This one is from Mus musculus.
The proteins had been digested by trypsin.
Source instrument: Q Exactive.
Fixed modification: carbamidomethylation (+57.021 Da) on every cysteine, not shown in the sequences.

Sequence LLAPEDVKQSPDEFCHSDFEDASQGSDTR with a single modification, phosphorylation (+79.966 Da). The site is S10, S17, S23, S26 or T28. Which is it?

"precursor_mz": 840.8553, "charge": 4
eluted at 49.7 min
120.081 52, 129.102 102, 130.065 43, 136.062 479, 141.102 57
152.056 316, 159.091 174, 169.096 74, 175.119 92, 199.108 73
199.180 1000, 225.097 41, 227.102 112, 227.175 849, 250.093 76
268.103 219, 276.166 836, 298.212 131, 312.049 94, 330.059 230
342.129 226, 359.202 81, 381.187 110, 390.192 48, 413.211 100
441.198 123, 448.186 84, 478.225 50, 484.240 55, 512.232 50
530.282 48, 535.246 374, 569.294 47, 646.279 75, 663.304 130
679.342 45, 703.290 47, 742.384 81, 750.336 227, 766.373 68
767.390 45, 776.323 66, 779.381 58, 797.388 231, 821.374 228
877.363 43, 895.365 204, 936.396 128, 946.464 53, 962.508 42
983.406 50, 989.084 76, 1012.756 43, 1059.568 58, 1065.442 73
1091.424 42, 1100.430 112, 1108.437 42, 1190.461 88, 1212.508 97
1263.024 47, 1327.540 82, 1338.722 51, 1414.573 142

Assigned site S10: LLAPEDVKQS(ph)PDEFCHSDFEDASQGSDTR. The observation of y(14)^2 at 776.323, y(19)^2 at 1100.430 and y(13) at 1414.573 is consistent with S10 and inconsistent with S17. The evidence from y(7) at 750.336, y(8) at 821.374 and y(13) at 1414.573 fits S10 and not S23. S10 fits y(5) at 535.246, y(7) at 750.336 and y(8) at 821.374; the alternative, S26, fails to.

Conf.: near certain
Interpreted peaks: immonium F = 120.081, int. AP-CO = 141.102, int. AP = 169.096, y(1) = 175.119, int. PE-CO = 199.108, a(2) = 199.180, int. HS = 225.097, int. PE = 227.102, b(2) = 227.175, y(2) = 276.166, b(3) = 298.212, int. PED = 342.129, int. PEDV = 441.198, y(4) = 478.225, y(5) = 535.246, int. PEDVK = 569.294, y(6)-NH3 = 646.279, y(6) = 663.304, y(7) = 750.336, y(14)^2 = 776.323, y(8) = 821.374, y(9) = 936.396, y(10) = 1065.442, y(19)-H2O^2 = 1091.424, y(19)^2 = 1100.430, y(11) = 1212.508, y(22)-H3PO4^2 = 1263.024, y(12) = 1327.540, y(13) = 1414.573